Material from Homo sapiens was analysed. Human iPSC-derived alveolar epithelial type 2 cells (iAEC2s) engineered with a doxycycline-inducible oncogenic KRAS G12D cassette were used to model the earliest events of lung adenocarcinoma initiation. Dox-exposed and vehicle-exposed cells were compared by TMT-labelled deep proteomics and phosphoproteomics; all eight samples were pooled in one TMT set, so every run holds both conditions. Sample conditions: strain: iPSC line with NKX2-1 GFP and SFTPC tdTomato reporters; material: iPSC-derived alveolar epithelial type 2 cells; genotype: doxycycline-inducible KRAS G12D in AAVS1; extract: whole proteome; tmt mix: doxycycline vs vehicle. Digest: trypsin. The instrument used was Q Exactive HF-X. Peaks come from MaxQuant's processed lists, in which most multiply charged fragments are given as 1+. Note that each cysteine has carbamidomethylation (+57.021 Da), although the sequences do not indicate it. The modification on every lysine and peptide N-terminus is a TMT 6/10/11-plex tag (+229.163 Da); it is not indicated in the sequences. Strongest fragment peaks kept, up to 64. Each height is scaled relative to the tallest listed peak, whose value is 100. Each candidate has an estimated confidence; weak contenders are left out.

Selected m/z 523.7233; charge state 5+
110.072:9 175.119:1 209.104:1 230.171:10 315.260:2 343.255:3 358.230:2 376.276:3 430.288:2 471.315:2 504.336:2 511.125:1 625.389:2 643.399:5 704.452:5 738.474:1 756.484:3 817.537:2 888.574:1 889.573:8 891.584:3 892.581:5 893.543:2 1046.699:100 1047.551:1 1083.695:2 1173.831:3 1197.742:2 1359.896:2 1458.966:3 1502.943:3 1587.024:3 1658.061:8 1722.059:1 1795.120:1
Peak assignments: H immonium 110.07, whole tag 230.17, b1 358.23, y1 376.28, b2 471.32, b4-H2O 625.39, b4 643.40, b5-H2O 738.47, b5 756.48, b6 893.54, y4-CH4SO 1173.83, y6-CH4SO 1359.90, y7-CH4SO 1458.97, y8-CH4SO 1587.02, y9-CH4SO 1658.06, y9 1722.06, y10-CH4SO 1795.12
Possible sequences:
1) QIATLHAQVADM(ox)KKK (0.90)
Chemical formula: C105[13C]16H208N26[15N]4O30S; Error: -0.4 ppm; Share of listed intensity explained: 30%; Precursor neutral mass: 2613.580 Da; Residues whose order the peaks leave open: A3-T4, A7-K14